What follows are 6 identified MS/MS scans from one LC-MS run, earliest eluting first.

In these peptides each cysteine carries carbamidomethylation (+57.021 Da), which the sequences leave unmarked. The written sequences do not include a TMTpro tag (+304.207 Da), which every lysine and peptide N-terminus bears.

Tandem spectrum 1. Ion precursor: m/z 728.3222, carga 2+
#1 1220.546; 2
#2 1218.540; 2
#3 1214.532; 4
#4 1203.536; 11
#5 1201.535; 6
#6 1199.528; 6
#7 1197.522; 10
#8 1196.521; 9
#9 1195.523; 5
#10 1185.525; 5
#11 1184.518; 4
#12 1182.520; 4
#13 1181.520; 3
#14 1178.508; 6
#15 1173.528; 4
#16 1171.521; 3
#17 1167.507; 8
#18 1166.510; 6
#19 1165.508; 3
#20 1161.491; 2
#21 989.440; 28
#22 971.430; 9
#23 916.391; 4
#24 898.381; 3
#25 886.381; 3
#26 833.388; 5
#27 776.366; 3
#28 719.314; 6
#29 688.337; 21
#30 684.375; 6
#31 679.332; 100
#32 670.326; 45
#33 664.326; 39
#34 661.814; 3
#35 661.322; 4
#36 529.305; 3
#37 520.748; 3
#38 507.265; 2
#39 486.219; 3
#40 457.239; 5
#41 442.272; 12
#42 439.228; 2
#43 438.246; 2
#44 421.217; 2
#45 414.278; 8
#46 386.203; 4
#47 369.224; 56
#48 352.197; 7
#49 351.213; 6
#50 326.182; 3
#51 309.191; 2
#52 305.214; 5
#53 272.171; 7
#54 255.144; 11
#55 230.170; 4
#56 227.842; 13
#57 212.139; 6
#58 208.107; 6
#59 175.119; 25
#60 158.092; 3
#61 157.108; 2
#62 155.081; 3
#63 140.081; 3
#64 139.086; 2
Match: HSCSGSS[+79.9663]PPR, probable, 90%; else HSCSGS[+79.9663]SPPR, outside chance, 5%
Molecular formula: C49[13C]7H92N17[15N]2O22PS
Error: +0.0 ppm
Source protein: Serine/arginine repetitive matrix protein 2 (SRRM2, Q9UQ35)
Annotation for the first candidate: y_1 = 175.12, y_2 = 272.17, y_3 = 369.22, b_1 = 442.27, b_2 = 529.31, b_4 = 776.37, b_5 = 833.39, y_1-H2O = 157.11, y_1-NH3 = 158.09, y_2-NH3 = 255.14, y_3-H2O = 351.21, y_3-NH3 = 352.20, y_4-H3PO4 = 438.25, y_9-H3PO4 = 916.39, b_7-H3PO4 = 989.44, a_1 = 414.28, precursor-H3PO4^2 = 679.33, precursor-H2O^2 = 719.31, cleaved tag = 305.21

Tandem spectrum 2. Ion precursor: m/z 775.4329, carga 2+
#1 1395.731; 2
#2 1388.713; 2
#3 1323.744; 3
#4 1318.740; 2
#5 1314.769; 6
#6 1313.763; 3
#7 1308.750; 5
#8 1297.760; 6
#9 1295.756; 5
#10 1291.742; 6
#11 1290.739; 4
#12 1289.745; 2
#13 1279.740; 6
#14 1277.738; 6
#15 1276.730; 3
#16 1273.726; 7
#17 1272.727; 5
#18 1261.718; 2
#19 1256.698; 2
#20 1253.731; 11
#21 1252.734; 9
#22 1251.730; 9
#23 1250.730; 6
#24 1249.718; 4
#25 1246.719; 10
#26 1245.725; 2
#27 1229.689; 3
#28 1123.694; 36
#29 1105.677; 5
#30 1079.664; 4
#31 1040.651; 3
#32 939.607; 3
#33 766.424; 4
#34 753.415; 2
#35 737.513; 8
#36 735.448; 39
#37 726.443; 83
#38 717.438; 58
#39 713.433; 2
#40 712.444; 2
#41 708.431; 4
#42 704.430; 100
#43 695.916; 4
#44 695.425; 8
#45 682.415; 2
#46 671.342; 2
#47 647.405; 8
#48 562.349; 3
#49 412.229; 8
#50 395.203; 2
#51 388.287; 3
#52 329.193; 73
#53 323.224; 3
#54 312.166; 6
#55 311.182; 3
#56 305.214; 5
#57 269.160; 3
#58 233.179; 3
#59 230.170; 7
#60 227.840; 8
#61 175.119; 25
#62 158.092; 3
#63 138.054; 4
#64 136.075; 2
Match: KTTTT[+79.9663]PGR, secure, 99%
Molecular formula: C51[13C]14H115N14[15N]4O22P
Error: -0.6 ppm
Source protein: High mobility group protein HMG-I/HMG-Y (HMGA1, P17096)
Annotation: y_1 = 175.12, y_3 = 329.19, b_1 = 737.51, b_3 = 939.61, b_4 = 1040.65, y_1-NH3 = 158.09, y_3-H2O = 311.18, y_3-NH3 = 312.17, y_4-H3PO4 = 412.23, b_5-H3PO4 = 1123.69, b_5-H3PO4^2 = 562.35, precursor-H3PO4^2 = 726.44, precursor-H2O^2 = 766.42, cleaved tag = 305.21

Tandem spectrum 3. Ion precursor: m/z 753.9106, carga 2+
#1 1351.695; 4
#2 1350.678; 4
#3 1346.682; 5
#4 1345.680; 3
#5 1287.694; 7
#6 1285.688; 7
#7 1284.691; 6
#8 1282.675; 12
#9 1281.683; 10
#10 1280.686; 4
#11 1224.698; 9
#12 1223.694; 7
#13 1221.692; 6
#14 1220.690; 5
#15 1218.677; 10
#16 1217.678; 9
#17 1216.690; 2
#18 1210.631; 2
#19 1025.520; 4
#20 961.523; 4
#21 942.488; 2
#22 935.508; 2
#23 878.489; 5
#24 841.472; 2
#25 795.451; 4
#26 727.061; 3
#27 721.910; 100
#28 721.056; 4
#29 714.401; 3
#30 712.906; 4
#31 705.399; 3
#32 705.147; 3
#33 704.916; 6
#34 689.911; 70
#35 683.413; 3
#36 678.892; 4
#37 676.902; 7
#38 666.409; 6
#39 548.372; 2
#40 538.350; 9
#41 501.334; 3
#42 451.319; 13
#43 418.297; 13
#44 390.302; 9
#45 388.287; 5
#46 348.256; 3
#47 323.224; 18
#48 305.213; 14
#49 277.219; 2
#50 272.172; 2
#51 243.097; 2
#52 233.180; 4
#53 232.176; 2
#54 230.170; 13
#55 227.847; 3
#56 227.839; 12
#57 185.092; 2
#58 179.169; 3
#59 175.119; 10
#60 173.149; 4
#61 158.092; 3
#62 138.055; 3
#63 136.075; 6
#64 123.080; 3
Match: LM[+15.9949]M[+15.9949]EQSK, probable, 90%
Molecular formula: C51[13C]14H113N11[15N]4O20S2
Error: -0.8 ppm
Source protein: A-kinase anchor protein 8-like (AKAP8L, Q9ULX6)
Annotation: y_1 = 451.32, y_2 = 538.35, y_3 = 666.41, y_4 = 795.45, y_5 = 942.49, b_1 = 418.30, y_5-CH4SO = 878.49, y_6-CH4SO = 1025.52, b_2-CH4SO = 501.33, a_1 = 390.30, precursor-CH4SO^2 = 721.91, cleaved tag = 305.21

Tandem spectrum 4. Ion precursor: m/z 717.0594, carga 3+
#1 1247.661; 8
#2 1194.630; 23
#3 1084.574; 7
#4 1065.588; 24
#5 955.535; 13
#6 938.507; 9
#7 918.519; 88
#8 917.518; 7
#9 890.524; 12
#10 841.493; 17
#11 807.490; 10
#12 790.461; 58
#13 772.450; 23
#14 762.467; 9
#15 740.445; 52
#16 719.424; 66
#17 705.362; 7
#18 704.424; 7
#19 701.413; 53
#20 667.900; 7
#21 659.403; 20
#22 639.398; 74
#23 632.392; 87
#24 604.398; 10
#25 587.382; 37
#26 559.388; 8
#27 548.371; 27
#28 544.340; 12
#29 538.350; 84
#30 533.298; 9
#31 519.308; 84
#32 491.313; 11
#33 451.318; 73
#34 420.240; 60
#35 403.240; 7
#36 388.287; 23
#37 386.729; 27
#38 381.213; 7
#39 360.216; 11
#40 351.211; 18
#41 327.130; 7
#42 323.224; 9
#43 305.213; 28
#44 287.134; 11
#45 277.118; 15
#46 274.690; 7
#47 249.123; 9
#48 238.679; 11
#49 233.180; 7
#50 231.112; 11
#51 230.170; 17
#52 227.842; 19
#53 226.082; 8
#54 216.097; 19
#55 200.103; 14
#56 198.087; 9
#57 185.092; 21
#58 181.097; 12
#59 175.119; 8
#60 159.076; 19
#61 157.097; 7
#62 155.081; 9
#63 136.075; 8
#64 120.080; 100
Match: DVISAQFENTTTSK, secure, 99%
Molecular formula: C81[13C]14H155N19[15N]4O32
Error: +0.2 ppm
Source protein: Zinc finger MYM-type protein 4 (ZMYM4, Q5VZL5)
Annotation: y_1 = 451.32, y_2 = 538.35, y_3 = 639.40, y_4 = 740.45, y_5 = 841.49, y_6 = 955.54, y_7 = 1084.57, b_1 = 420.24, b_2 = 519.31, b_3 = 632.39, b_4 = 719.42, b_5 = 790.46, b_6 = 918.52, b_7 = 1065.59, b_8 = 1194.63, y_6-NH3 = 938.51, b_4-H2O = 701.41, b_5-H2O = 772.45, a_2 = 491.31, a_3 = 604.40, a_5 = 762.47, a_6 = 890.52, internal-SA = 159.08, internal-NT-H2O = 198.09, internal-AQ = 200.10, internal-NT = 216.10, internal-FE-CO = 249.12, internal-FE = 277.12, internal-SAQ = 287.13, immonium F = 120.08, cleaved tag = 305.21

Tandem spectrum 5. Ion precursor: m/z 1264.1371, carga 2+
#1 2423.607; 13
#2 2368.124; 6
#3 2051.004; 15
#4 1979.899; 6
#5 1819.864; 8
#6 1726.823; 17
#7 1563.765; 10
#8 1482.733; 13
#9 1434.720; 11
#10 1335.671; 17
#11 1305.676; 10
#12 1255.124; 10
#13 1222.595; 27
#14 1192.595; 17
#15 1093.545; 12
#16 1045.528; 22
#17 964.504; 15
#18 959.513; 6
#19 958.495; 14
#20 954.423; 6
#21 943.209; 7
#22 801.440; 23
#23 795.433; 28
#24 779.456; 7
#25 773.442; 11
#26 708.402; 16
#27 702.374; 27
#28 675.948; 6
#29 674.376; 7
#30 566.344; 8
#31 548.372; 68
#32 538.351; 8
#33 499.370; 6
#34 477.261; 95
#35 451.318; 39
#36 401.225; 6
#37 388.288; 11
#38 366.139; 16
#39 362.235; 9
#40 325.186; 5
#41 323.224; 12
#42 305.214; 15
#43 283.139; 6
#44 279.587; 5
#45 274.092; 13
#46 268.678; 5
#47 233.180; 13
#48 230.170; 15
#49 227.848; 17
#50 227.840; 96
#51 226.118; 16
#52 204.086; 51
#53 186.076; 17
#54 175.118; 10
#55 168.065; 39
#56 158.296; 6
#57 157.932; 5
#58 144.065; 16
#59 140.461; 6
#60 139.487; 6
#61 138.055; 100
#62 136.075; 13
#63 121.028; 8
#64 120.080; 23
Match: GDPQVYEELFSYSCPK, secure, 99%
Molecular formula: C102[13C]14H173N21[15N]4O35S
Error: -0.0 ppm
Source protein: Eukaryotic translation initiation factor 3 subunit L (EIF3L, Q9Y262)
Annotation: y_1 = 451.32, y_2 = 548.37, y_3 = 708.40, y_4 = 795.43, y_5 = 958.50, y_6 = 1045.53, y_7 = 1192.60, y_8 = 1305.68, y_9 = 1434.72, y_10 = 1563.77, y_11 = 1726.82, y_14 = 2051.00, b_1 = 362.24, b_2 = 477.26, b_4 = 702.37, b_5 = 801.44, b_6 = 964.50, b_7 = 1093.55, b_8 = 1222.60, b_9 = 1335.67, b_10 = 1482.73, b_13 = 1819.86, b_14 = 1979.90, a_4 = 674.38, a_5 = 773.44, precursor-H2O^2 = 1255.12, internal-PQ = 226.12, internal-PQV = 325.19, immonium F = 120.08, immonium Y = 136.08, cleaved tag = 305.21

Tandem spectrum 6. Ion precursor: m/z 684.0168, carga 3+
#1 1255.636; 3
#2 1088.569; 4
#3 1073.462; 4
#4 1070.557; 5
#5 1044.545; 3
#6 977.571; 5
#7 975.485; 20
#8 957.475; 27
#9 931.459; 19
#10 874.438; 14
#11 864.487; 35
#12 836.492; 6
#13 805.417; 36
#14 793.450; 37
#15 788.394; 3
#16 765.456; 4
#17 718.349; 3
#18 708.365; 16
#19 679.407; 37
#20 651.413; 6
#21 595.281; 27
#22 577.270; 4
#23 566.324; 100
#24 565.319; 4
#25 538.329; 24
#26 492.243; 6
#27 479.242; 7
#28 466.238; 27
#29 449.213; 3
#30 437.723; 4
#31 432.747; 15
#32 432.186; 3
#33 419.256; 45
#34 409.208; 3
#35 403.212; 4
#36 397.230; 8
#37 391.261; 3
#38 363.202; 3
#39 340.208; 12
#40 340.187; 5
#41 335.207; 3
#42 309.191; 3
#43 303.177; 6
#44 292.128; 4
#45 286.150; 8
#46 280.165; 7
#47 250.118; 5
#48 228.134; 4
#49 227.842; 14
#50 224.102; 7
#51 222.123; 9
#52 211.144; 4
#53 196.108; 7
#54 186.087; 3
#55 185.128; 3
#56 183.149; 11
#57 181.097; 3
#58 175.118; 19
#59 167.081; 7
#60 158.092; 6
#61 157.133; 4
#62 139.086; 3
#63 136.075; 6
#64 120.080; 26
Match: NFLNALTS[+79.9663]PIEYQR, secure, 98%
Molecular formula: C83[13C]7H142N21[15N]2O29P
Error: +1.4 ppm
Source protein: Triple functional domain protein (TRIO, O75962)
Annotation: y_1 = 175.12, y_2 = 303.18, y_3 = 466.24, y_4 = 595.28, y_5 = 708.37, y_6 = 805.42, y_6^2 = 403.21, y_8 = 1073.46, b_1 = 419.26, b_2 = 566.32, b_3 = 679.41, b_4 = 793.45, b_5 = 864.49, b_6 = 977.57, y_1-NH3 = 158.09, y_2-NH3 = 286.15, y_3-NH3 = 449.21, y_4-H2O = 577.27, y_6-NH3 = 788.39, y_7-H3PO4 = 874.44, y_7-H3PO4^2 = 437.72, y_8-H3PO4 = 975.49, y_9-H3PO4 = 1088.57, a_1 = 391.26, a_2 = 538.33, a_3 = 651.41, a_4 = 765.46, a_5 = 836.49, internal-AL-CO = 157.13, internal-PI-CO = 183.15, internal-AL = 185.13, internal-NA = 186.09, internal-PI = 211.14, internal-LN = 228.13, internal-YQ = 292.13, internal-PIE = 340.19, immonium F = 120.08, immonium Y = 136.08

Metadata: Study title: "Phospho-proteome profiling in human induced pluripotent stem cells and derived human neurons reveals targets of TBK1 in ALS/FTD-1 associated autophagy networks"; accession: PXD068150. Sample organism: Homo sapiens. Recorded for this sample: method: TMTpro 18-plex, Orbitrap HCD MS2. Digestion enzyme: trypsin. Fragmentation used: HCD.